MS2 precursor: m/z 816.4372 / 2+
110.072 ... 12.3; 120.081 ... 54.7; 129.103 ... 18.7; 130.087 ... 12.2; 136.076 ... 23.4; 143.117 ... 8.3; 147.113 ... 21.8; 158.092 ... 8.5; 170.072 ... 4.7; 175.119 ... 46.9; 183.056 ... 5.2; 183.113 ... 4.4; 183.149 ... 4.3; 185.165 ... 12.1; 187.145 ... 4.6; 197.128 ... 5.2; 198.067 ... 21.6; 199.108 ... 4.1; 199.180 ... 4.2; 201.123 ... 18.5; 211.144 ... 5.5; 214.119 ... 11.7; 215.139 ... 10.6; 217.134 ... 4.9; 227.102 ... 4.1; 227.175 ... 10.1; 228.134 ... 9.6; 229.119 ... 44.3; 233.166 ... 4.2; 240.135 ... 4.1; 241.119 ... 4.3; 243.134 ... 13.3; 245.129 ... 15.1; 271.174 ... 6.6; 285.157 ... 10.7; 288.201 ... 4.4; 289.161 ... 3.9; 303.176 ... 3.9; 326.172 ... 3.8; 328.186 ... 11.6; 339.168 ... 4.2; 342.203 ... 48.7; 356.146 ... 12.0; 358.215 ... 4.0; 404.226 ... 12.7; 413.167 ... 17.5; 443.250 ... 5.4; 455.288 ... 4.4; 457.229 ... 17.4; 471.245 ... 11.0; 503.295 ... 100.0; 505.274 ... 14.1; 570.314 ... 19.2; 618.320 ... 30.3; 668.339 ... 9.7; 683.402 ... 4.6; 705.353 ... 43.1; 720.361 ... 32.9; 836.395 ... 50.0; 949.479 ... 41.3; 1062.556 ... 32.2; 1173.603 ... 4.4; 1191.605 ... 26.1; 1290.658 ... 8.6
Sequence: LDIVELLMSN(deam)SQLR
Probability: 0.99
Modified residues: deamidation on N10 | Elemental formula: C70H122N18O24S | Precursor error: -0.1 ppm | Matched intensity: 58% | Backbone bonds with an ion: 11 of 13 | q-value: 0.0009 | Neutral mass: 1630.860 Da
What each peak is:
mz,ion
158.092,y1-NH3
175.119,y1
199.180,internal LL-CO
201.123,a2
215.139,internal EL-CO
227.175,internal LL
229.119,b2
243.134,internal EL
271.174,y2-NH3
288.201,y2
328.186,internal DIV
342.203,b3
358.215,internal LLM
455.288,internal IVEL
457.229,internal DIVE
503.295,y4
570.314,b5
618.320,y5
683.402,b6
705.353,y6
836.395,y7
949.479,y8
1062.556,y9
1173.603,y10-H2O
1191.605,y10

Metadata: Species in the dataset: Spodoptera frugiperda and Trichoplusia ni. Conditions of this sample: strain: Sf21; material: cells; extract: tryptic peptides, high pH reversed-phase prefractionated; method: MaxQuant Andromeda peak list, HCD FTMS. Digested with trypsin. These are deconvoluted peaks, so an ion of higher charge, the precursor included, can appear at its 1+ m/z.